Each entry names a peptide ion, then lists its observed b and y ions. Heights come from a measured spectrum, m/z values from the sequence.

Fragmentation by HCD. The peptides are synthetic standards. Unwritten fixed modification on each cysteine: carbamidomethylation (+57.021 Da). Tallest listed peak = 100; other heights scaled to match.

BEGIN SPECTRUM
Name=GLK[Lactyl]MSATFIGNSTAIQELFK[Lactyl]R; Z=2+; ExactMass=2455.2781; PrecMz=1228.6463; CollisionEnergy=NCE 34
171.113; 4% [b2]
175.119; 19% [y1]
371.229; 59% [b3]
375.235; 12% [y2]
502.269; 4% [b4]
522.303; 13% [y3]
589.301; 4% [b5]
635.388; 19% [y4]
660.339; 2% [b6]
764.430; 10% [y5]
892.489; 23% [y6]
908.455; 2% [b8]
1005.573; 14% [y7]
1076.610; 15% [y8]
1177.658; 13% [y9]
1264.690; 23% [y10]
1378.733; 15% [y11]
1435.754; 100% [y12]
1548.838; 38% [y13]
1695.906; 20% [y14]
1796.954; 19% [y15]
1867.991; 7% [y16]
1955.023; 10% [y17]
END SPECTRUM

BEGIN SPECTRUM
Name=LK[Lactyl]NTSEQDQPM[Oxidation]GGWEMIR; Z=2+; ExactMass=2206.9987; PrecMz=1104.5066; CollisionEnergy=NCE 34
175.119; 34% [y1]
288.203; 15% [y2]
314.207; 87% [b2]
419.243; 20% [y3]
428.250; 34% [b3]
529.298; 11% [b4]
546.752; 2% [y9++]
548.286; 15% [y4]
616.330; 2% [b5]
734.365; 10% [y5]
745.373; 3% [b6]
791.387; 9% [y6]
848.408; 25% [y7]
873.431; 3% [b7]
988.458; 7% [b8]
995.444; 9% [y8]
1092.496; 100% [y9]
1220.555; 22% [y10]
1335.582; 18% [y11]
1463.641; 10% [y12]
1592.683; 7% [y13]
1679.715; 11% [y14]
1894.806; 5% [y16]
END SPECTRUM

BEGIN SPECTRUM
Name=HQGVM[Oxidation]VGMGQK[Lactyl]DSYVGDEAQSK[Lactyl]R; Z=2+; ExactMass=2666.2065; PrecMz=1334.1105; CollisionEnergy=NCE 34
175.119; 40% [y1]
266.125; 98% [b2]
323.146; 31% [b3]
375.235; 15% [y2]
422.215; 41% [b4]
569.250; 18% [b5]
661.363; 30% [y5]
668.318; 16% [b6]
790.405; 100% [y6]
962.454; 80% [y8]
1224.585; 25% [y10]
1311.618; 68% [y11]
1356.604; 14% [b12]
1426.645; 40% [y12]
1626.761; 14% [y13]
1811.841; 15% [y15]
1999.903; 26% [y17]
END SPECTRUM

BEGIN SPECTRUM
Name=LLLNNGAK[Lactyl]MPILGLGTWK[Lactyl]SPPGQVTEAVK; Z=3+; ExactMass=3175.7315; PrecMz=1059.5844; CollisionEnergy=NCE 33
147.113; 11% [y1]
227.175; 7% [b2]
246.181; 3% [y2]
317.218; 5% [y3]
446.261; 3% [y4]
448.764; 2% [b8++]
454.302; 3% [b4]
464.759; 8% [y9++]
513.285; 40% [y10++]
514.284; 5% [b9++]
547.309; 11% [y5]
556.801; 3% [y11++]
562.810; 3% [b10++]
646.377; 5% [y6]
696.404; 2% [b7]
774.436; 2% [y7]
831.457; 8% [y8]
896.520; 5% [b8]
928.510; 25% [y9]
1025.563; 100% [y10]
1027.560; 21% [b9]
1112.595; 66% [y11]
1124.613; 2% [b10]
1237.697; 5% [b11]
1312.711; 21% [y12]
1350.781; 3% [b12]
1498.790; 8% [y13]
1656.859; 4% [y15]
END SPECTRUM

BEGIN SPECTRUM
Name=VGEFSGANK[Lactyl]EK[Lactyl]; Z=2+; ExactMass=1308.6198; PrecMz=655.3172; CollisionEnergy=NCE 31
157.097; 81% [b2]
286.140; 74% [b3]
348.177; 15% [y2]
395.701; 2% [y6++]
433.208; 7% [b4]
439.217; 1% [y7++]
512.751; 7% [y8++]
520.240; 1% [b5]
548.293; 14% [y3]
577.272; 3% [y9++]
648.299; 2% [b7]
662.336; 27% [y4]
733.373; 14% [y5]
762.342; 1% [b8]
790.394; 82% [y6]
877.426; 100% [y7]
1024.495; 49% [y8]
1153.537; 7% [y9]
1210.559; 32% [y10]
END SPECTRUM

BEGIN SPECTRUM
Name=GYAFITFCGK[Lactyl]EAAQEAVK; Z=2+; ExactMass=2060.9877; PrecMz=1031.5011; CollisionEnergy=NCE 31
147.113; 18% [y1]
221.092; 34% [b2]
246.181; 9% [y2]
292.129; 100% [b3]
317.218; 10% [y3]
439.198; 47% [b4]
446.261; 11% [y4]
523.280; 1% [y9++]
552.282; 11% [b5]
574.320; 18% [y5]
631.806; 1% [y11++]
645.357; 17% [y6]
653.329; 13% [b6]
673.808; 1% [b11++]
716.394; 22% [y7]
800.398; 3% [b7]
808.874; 1% [b14++]
845.436; 26% [y8]
1017.450; 1% [b9]
1045.552; 6% [y9]
1102.574; 36% [y10]
1217.566; 1% [b10]
1346.609; 1% [b11]
1409.673; 1% [y12]
END SPECTRUM

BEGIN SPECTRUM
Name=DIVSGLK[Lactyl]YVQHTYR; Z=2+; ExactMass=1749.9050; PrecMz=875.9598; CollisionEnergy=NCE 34
175.119; 16% [y1]
229.118; 95% [b2]
328.187; 22% [b3]
338.182; 13% [y2]
415.219; 4% [b4]
439.230; 22% [y3]
472.240; 10% [b5]
483.743; 1% [y7++]
576.289; 35% [y4]
583.801; 12% [y8++]
585.324; 6% [b6]
640.343; 3% [y9++]
668.854; 10% [y10++]
704.347; 46% [y5]
712.370; 17% [y11++]
761.904; 8% [y12++]
785.440; 4% [b7]
803.416; 46% [y6]
818.446; 1% [y13++]
966.479; 100% [y7]
1047.572; 1% [b9]
1166.595; 67% [y8]
1279.679; 17% [y9]
1312.690; 1% [b11]
1336.701; 48% [y10]
1423.733; 83% [y11]
1522.801; 16% [y12]
END SPECTRUM

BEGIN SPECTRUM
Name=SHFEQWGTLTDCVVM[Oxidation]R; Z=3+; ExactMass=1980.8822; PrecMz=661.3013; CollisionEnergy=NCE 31
175.119; 100% [y1]
211.115; 5% [y3++]
225.098; 89% [b2]
322.154; 14% [y2]
372.167; 50% [b3]
421.223; 42% [y3]
436.688; 5% [b7++]
448.702; 1% [y7++]
487.212; 34% [b8++]
501.209; 23% [b4]
520.291; 47% [y4]
594.278; 12% [b10++]
629.268; 68% [b5]
677.318; 5% [y11++]
741.347; 2% [y12++]
830.875; 5% [b14++]
872.369; 15% [b7]
973.416; 17% [b8]
1086.500; 5% [b9]
1110.528; 8% [y9]
1167.550; 9% [y10]
1187.548; 2% [b10]
1302.575; 1% [b11]
END SPECTRUM

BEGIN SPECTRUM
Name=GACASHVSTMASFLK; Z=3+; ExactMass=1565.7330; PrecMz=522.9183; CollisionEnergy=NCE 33
129.066; 49% [b2]
147.113; 47% [y1]
260.197; 30% [y2]
289.096; 21% [b3]
407.265; 17% [y3]
494.297; 32% [y4]
537.229; 4% [b11++]
560.795; 32% [y10++]
565.334; 50% [y5]
584.225; 7% [b6]
604.311; 18% [y11++]
639.829; 24% [y12++]
683.293; 9% [b7]
696.375; 26% [y6]
719.844; 61% [y13++]
797.423; 34% [y7]
871.373; 5% [b9]
884.455; 100% [y8]
983.523; 49% [y9]
1120.582; 11% [y10]
1207.614; 9% [y11]
END SPECTRUM

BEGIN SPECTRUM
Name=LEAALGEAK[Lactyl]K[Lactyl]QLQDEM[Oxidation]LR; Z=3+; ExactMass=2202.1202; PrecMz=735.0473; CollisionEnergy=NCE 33
175.119; 49% [y1]
243.134; 100% [b2]
288.203; 15% [y2]
314.171; 61% [b3]
385.208; 49% [b4]
435.238; 16% [y3]
498.292; 16% [b5]
555.314; 7% [b6]
564.281; 35% [y4]
624.816; 8% [y9++]
679.308; 72% [y5]
684.356; 13% [b7]
724.874; 5% [y10++]
755.393; 16% [b8]
807.367; 96% [y6]
920.451; 85% [y7]
955.509; 20% [b9]
1048.509; 73% [y8]
1155.626; 9% [b10]
1248.625; 45% [y9]
1448.741; 8% [y10]
1519.778; 7% [y11]
END SPECTRUM

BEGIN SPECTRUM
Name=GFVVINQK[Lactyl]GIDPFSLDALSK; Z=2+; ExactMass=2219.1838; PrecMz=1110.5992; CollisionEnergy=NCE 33
147.113; 6% [y1]
205.097; 40% [b2]
234.145; 20% [y2]
304.166; 100% [b3]
347.229; 6% [y3]
403.234; 43% [b4]
418.266; 19% [y4]
516.318; 9% [b5]
533.293; 19% [y5]
630.361; 2% [b6]
646.377; 8% [y6]
733.409; 18% [y7]
744.398; 7% [b13++]
758.420; 4% [b7]
880.477; 3% [y8]
977.530; 94% [y9]
1092.557; 32% [y10]
1205.641; 6% [y11]
1262.663; 41% [y12]
1462.779; 17% [y13]
1574.821; 4% [b14]
1704.880; 9% [y15]
1817.964; 3% [y16]
END SPECTRUM

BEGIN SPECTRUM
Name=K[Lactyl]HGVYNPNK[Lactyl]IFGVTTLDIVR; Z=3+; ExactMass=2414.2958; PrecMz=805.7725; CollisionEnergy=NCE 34
175.119; 25% [y1]
274.187; 4% [y2]
338.182; 30% [b2]
387.271; 23% [y3]
395.204; 8% [b3]
491.741; 6% [b8++]
494.272; 15% [b4]
502.298; 11% [y4]
591.799; 75% [b9++]
615.382; 11% [y5]
648.341; 3% [b10++]
657.336; 13% [b5]
716.430; 19% [y6]
717.422; 7% [y12++]
771.378; 48% [b6]
817.478; 52% [y7]
916.546; 13% [y8]
973.568; 68% [y9]
982.474; 21% [b8]
1120.636; 100% [y10]
1182.590; 25% [b9]
1233.720; 28% [y11]
1295.674; 9% [b10]
1433.836; 6% [y12]
END SPECTRUM

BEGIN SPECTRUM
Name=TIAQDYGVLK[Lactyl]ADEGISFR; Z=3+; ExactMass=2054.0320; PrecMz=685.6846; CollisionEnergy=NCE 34
175.119; 14% [y1]
215.139; 21% [b2]
286.176; 5% [b3]
322.187; 6% [y2]
409.219; 28% [y3]
414.235; 2% [b4]
522.303; 4% [y4]
529.262; 5% [b5]
547.777; 3% [y9++]
579.325; 49% [y5]
604.320; 2% [y10++]
692.325; 2% [b6]
708.367; 45% [y6]
749.346; 7% [b7]
823.394; 66% [y7]
848.415; 12% [b8]
894.432; 100% [y8]
961.499; 7% [b9]
1094.548; 39% [y9]
1207.632; 16% [y10]
1306.700; 2% [y11]
1363.722; 5% [y12]
1641.812; 1% [y14]
END SPECTRUM

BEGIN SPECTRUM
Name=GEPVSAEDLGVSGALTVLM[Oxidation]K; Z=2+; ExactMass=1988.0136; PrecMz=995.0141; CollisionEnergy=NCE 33
147.113; 99% [y1]
187.071; 23% [b2]
284.124; 93% [b3]
294.148; 34% [y2]
383.193; 27% [b4]
407.232; 62% [y3]
470.225; 19% [b5]
506.301; 45% [y4]
541.262; 22% [b6]
607.348; 62% [y5]
848.491; 26% [y8]
935.523; 86% [y9]
1034.591; 23% [y10]
1091.613; 100% [y11]
1204.697; 30% [y12]
1319.724; 44% [y13]
1448.766; 26% [y14]
1606.836; 27% [y16]
END SPECTRUM